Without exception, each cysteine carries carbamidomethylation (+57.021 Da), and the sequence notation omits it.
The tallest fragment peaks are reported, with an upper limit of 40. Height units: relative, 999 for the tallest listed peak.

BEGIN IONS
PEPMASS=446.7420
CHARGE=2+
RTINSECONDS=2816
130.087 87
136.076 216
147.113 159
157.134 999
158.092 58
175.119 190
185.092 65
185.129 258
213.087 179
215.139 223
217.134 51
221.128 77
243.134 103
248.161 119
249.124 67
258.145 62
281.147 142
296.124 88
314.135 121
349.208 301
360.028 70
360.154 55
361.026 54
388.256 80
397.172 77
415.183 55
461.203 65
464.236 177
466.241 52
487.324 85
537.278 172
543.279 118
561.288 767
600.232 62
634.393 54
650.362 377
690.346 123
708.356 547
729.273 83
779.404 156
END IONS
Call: AIFPDTTK
Conf.: 99%
Modified residues: none | Calculated mass: 891.4702 Da | Matched intensity: 65% | Cleavages seen: 6 of 7 | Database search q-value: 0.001 | Species: Cajanus cajan | Neutral mass: 891.469 Da | Order taken from the database: A1-I2
Peak labels: 147.113 -> y1 +K, 248.161 -> y2 +T, 349.208 -> y3 +T, 464.236 -> y4 +D, 561.288 -> y5 +P, 281.147 -> y5^2+, 708.356 -> y6 +F, 185.129 -> b2 +AI, 130.087 -> y1-17, 543.279 -> y5-18, 690.346 -> y6-18, 157.134 -> a2, 185.092 -> int(PD-28), 213.087 -> int(PD), 296.124 -> int(PDT-18), 314.135 -> int(PDT), 360.154 -> int(FPD), 415.183 -> int(PDTT), 461.203 -> int(FPDT)

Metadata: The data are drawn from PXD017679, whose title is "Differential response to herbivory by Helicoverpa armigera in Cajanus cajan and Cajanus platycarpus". Origin (species): Cajanus cajan. Leaf proteomes of pod borer susceptible Cajanus cajan and resistant wild relative Cajanus platycarpus are compared after Helicoverpa armigera herbivory. The design likely includes control and herbivore-fed leaves at time points such as 96 h. Enzyme used for proteolysis: trypsin. Data were collected on Q Exactive HF.